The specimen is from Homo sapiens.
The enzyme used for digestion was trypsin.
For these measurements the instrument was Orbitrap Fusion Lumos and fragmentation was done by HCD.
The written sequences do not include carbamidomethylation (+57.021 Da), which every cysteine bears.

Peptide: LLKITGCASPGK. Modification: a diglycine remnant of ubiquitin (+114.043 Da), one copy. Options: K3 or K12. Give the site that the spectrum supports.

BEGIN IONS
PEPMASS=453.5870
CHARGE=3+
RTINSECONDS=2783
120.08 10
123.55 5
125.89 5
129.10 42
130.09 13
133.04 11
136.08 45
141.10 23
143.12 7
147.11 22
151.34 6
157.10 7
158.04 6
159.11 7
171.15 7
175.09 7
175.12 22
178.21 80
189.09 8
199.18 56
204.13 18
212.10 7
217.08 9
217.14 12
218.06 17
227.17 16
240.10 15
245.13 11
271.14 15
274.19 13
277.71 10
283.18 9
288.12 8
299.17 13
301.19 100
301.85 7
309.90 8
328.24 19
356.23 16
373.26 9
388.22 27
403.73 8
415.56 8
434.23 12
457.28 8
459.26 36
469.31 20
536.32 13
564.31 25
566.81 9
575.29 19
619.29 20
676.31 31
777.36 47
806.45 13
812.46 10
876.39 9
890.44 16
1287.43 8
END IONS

Supporting ion data: y3 at 301.19, y5 at 459.26 and y8 at 777.36. Fit: K3, not K12. Result: site K3, LLK(+114.04)ITGCASPGK.

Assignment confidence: very high
Ion assignments:
129.10 y1-H2O
130.09 y1-NH3
133.04 Imm-C(cam)
147.11 y1
199.18 a2
204.13 y2
227.17 b2
283.18 y3-H2O
301.19 y3
388.22 y4
459.26 y5
469.31 b3
619.29 y6
676.31 y7
777.36 y8
890.44 y9